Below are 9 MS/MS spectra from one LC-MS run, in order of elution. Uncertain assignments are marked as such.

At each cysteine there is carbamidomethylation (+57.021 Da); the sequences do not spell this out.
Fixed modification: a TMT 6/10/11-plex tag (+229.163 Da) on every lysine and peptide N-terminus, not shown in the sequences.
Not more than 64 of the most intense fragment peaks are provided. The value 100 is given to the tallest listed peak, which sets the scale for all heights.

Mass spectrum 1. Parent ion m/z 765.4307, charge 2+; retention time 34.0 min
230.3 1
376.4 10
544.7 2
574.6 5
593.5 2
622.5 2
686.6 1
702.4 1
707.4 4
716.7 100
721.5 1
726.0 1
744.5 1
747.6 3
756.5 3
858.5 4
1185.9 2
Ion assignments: 376.4 is y1 +K, 574.6 is y3 +PT, 593.5 is y6 2+ +SKS[Phospho], 858.5 is b4-H3PO4, 716.7 is precursor-H3PO4 2+, 756.5 is precursor-H2O 2+
Sequences that fit: {"DSKS[Phospho]PTK": "35%", "DS[Phospho]KSPTK": "5%"}

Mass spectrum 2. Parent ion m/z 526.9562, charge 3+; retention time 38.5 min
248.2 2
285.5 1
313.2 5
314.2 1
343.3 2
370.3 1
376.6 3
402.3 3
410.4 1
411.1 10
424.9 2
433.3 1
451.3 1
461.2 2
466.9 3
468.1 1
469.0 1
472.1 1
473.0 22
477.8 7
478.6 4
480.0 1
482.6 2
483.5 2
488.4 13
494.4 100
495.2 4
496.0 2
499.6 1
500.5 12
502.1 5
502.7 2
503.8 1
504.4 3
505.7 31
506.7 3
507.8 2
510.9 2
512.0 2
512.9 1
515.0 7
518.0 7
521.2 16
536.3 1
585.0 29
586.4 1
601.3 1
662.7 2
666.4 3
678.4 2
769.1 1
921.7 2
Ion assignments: no assignments
Sequences that fit: none found

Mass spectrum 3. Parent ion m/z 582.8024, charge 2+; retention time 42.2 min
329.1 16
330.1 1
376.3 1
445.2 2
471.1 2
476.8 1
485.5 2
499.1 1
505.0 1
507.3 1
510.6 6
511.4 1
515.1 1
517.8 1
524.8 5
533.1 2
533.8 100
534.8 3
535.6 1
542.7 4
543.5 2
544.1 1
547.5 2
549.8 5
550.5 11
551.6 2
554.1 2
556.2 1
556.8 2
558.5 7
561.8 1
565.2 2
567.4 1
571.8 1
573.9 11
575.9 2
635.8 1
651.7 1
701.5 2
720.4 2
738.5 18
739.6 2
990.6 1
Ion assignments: no assignments
Sequences that fit: unidentified

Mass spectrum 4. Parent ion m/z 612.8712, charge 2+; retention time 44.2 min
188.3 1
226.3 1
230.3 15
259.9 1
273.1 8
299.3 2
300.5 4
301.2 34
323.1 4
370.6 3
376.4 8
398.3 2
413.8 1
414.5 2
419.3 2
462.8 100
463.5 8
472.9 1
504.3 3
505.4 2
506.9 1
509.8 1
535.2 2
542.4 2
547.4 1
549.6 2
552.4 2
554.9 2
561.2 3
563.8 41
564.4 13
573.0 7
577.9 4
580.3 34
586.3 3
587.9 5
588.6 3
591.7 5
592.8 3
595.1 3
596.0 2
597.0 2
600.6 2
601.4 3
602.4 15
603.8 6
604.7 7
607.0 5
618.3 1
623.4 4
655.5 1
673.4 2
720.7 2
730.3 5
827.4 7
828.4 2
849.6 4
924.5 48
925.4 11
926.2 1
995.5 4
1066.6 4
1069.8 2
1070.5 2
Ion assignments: 376.4 is y1 +K, 602.4 is y3 +PE, 673.4 is y4 +A, 827.4 is y6 +PG, 924.5 is y7 +P, 462.8 is y7 2+, 301.2 is b1 +A, 552.4 is b4 +PPG, 623.4 is b5 +A, 849.6 is b7 +PE, 603.8 is precursor-H2O 2+, 828.4 is y6 13C, 925.4 is y7 13C
Sequences that fit: {"APPGAPEK": "95%"}
Cleavages seen: 5 of 7
From protein: Synaptophysin (Syp, Q62277)

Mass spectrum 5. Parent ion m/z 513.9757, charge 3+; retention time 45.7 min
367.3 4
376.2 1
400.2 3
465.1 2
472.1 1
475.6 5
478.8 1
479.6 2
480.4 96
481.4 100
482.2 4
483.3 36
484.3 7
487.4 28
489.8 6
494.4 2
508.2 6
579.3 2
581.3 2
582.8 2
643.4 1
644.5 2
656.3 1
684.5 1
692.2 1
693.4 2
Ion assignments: no assignments
Sequences that fit: unassigned

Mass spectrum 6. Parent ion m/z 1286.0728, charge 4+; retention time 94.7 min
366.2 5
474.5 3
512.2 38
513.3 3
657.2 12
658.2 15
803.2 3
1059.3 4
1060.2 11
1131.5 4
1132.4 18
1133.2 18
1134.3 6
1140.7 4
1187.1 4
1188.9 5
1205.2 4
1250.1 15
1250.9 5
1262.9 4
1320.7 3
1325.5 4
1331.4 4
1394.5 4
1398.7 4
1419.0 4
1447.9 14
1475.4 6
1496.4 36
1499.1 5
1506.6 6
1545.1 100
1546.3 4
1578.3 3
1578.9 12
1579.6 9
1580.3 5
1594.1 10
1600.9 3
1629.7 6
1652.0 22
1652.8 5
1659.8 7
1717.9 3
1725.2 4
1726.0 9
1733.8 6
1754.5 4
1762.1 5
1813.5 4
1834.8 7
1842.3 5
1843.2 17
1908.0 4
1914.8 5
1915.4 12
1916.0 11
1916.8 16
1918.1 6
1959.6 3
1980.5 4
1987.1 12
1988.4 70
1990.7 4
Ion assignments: no assignments
Sequences that fit: not identified

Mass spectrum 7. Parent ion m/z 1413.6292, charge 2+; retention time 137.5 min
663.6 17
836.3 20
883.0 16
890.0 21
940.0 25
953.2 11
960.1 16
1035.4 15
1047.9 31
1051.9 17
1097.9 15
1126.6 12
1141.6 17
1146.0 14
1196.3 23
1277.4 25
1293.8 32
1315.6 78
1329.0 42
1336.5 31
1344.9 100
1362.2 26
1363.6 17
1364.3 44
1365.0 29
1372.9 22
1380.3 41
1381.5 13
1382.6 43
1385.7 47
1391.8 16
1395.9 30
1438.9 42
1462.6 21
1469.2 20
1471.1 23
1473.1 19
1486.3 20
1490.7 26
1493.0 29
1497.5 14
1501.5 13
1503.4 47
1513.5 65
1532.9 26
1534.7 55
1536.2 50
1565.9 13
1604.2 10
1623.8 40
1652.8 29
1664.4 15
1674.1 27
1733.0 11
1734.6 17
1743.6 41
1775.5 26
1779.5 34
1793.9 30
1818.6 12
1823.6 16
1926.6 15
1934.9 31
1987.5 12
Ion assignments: no assignments
Sequences that fit: no confident match

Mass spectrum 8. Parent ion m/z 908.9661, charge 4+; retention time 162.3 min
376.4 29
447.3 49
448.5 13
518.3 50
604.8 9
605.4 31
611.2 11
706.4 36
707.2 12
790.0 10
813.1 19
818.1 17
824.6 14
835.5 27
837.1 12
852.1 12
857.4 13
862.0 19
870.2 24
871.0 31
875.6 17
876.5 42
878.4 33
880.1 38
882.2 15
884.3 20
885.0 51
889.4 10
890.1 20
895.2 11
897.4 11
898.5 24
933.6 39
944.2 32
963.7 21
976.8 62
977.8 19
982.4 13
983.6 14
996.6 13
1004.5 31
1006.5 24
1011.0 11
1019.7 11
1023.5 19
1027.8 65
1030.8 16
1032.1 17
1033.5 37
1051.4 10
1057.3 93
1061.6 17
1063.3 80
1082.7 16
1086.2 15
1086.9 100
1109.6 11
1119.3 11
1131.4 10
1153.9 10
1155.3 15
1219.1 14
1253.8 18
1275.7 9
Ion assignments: 376.4 is y1 +K, 447.3 is y2 +A, 518.3 is y3 +A, 605.4 is y4 +S, 706.4 is y5 +T, 835.5 is y6 +E, 982.4 is y7 +F, 870.2 is b10 2+, 1119.3 is b15 2+, 813.1 is b18 3+ +AGA, 933.6 is b21 3+ +SQF, 976.8 is b22 3+ +E, 1086.9 is b26 3+, 944.2 is b22-H3PO4 3+
Sequences that fit: {"DQKLS[Phospho]ELDDRADALQAGASQFETSAAK": "50%", "DQKLSELDDRADALQAGAS[Phospho]QFETSAAK": "40%"}

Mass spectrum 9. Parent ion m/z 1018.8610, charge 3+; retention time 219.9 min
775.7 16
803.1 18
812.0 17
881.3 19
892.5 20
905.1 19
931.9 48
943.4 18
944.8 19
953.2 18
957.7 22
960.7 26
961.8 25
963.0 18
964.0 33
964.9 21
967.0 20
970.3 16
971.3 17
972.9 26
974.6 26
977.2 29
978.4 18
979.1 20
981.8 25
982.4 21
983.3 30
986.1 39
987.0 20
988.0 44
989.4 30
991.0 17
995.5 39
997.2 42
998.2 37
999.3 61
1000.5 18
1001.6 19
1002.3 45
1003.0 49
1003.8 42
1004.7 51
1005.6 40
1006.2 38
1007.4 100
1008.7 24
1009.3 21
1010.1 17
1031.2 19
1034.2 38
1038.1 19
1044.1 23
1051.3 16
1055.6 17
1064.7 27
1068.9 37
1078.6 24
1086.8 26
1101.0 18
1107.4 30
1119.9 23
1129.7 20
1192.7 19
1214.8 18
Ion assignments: no assignments
Sequences that fit: unknown

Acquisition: The sample derives from Mus musculus. The study asks how striatal RasGRP1 contributes to L-DOPA-induced dyskinesia in a 6-hydroxydopamine lesioned mouse model of Parkinson disease. Striatum from wild type and RasGRP1 knockout mice treated with L-DOPA was analysed by TMT-labelled phosphoproteomics, with both genotypes multiplexed in each plex. Conditions of this sample: material: striatum; treatment: L-DOPA; extract: phosphopeptide enrichment (Fe-NTA). Proteolysis: trypsin. Setup: Orbitrap Fusion, CID. Fragment m/z values are accurate only to about 0.5.